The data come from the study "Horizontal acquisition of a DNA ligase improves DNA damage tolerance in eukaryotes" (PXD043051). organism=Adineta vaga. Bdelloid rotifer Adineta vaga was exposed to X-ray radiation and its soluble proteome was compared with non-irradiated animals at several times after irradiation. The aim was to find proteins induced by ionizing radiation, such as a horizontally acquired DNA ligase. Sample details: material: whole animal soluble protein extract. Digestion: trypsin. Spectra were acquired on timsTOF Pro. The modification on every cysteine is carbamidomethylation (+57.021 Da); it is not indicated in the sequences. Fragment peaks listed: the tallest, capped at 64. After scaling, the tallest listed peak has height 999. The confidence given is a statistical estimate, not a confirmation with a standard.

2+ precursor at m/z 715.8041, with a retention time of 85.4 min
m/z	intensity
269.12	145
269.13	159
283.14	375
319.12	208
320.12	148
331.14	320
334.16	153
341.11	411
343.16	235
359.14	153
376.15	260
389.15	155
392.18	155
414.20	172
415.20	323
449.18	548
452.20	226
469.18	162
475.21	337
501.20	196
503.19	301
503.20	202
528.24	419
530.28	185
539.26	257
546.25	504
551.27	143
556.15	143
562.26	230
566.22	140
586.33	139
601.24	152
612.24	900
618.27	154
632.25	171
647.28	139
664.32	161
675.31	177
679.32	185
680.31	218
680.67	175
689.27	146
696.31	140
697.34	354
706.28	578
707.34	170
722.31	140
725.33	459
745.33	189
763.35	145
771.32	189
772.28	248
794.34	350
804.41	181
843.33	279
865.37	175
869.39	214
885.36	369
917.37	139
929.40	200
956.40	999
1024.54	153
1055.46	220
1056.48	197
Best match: YFWDLCAVGDAN (almost certain)
Molecular formula: C65H87N15O20S; Precursor mass error: -2.5 ppm; Share of listed intensity explained: 49%; Backbone bonds with an ion: 6 of 11; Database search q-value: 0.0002; Measured neutral mass: 1429.594 Da; Residues the ladder does not order: Y1-D4, D10-N12
Assigned peaks: 283.14 -> a2, 319.12 -> y3, 331.14 -> int. CAV, 343.16 -> int. AVGD, 376.15 -> y4, 389.15 -> int. DLC, 415.20 -> int. WDL, 449.18 -> int. FWD, 475.21 -> y5, 528.24 -> y6-18, 546.25 -> y6, 562.26 -> int. FWDL, 612.24 -> b4, 697.34 -> a5, 706.28 -> y7, 725.33 -> b5, 885.36 -> b6, 917.37 -> y9-17, 956.40 -> b7, 1055.46 -> b8